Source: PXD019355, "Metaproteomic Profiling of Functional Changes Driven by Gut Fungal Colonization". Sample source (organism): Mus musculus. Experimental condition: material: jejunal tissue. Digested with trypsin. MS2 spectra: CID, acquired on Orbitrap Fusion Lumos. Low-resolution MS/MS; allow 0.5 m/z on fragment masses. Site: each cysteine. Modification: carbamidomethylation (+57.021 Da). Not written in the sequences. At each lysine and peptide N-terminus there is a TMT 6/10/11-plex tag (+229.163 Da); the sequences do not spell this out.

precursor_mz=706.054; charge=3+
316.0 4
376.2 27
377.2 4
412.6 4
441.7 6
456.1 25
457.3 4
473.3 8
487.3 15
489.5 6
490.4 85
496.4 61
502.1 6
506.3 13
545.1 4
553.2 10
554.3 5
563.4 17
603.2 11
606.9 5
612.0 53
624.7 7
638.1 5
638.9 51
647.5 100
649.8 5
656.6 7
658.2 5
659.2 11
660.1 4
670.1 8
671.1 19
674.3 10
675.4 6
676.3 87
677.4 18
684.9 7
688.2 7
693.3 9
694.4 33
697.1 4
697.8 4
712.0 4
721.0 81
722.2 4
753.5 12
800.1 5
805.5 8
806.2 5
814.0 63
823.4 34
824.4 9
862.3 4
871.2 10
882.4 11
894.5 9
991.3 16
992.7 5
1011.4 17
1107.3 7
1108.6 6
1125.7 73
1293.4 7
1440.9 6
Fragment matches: y1 +K 376.2 | y2 +N 490.4 | y3 +W 676.3 | y4 +F 823.4 | y5 +A 894.5 | y6 +P 991.3 | y6^2 496.4 | b2 +II 456.1 | b5 +PAE 753.5 | b6 +E 882.4 | b7 +E 1011.4 | b7^2 506.3 | b8 +N 1125.7 | b8^2 563.4 | b9^2 +P 612.0 | b10^2 +A 647.5 | b11^2 +F 721.0 | b12^2 +W 814.0 | b13^2 +N 871.2 | y2-NH3 473.3 | y3-H2O 658.2 | y3-NH3 659.2 | y7^2 or b3 553.2 | b9-H2O^2 or b9-NH3^2 603.2 | y1 13C 377.2 | y3-NH3 13C 660.1 | y3 13C 677.4 | y4 13C 824.4
Plausible peptides:
1. IIPAEEENPAFWNK (high)
Modified residues: only the fixed ones | Termini: one end was not made by the enzyme